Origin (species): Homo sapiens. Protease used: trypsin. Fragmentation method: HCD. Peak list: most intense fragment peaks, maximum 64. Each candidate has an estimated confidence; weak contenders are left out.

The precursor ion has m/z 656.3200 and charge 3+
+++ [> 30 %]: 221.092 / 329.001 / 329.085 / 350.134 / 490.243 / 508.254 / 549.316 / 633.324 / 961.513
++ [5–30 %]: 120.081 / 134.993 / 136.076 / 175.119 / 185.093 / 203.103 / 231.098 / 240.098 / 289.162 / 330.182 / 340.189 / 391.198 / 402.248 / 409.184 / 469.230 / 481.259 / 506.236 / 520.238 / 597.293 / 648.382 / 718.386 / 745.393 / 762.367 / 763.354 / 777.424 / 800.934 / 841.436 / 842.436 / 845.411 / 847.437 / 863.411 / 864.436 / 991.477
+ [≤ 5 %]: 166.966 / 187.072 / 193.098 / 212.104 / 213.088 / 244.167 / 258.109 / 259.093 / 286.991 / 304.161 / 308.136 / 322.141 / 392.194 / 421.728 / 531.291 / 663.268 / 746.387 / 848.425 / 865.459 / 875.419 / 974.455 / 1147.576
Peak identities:
| m/z | ion |
|---|---|
| 175.119 | y1 |
| 304.161 | y2 |
| 391.198 | y3 |
| 520.238 | y4 |
| 633.324 | y5 |
| 762.367 | y6 |
| 863.411 | y7 |
| 991.477 | y8 |
| 308.136 | b2 |
| 409.184 | b3 |
| 508.254 | b4 |
| 718.386 | b6 |
| 847.437 | b7 |
| 845.411 | y7-H2O |
| 974.455 | y8-NH3 |
| 490.243 | b4-H2O |
| 340.189 | internal PLE |
| 469.230 | internal PLEE |
| 597.293 | internal PLEEQ |
Candidate: (ac)-QHTVPLEEQTELESER
Chance of being right: 0.99
Calculated mass: 1965.9280 Da; Cleavages seen: 13 of 15; Protein's organism: Homo sapiens; Precursor neutral mass: 1965.938 Da; Residues whose order the peaks leave open: Q1-H2, P5-L6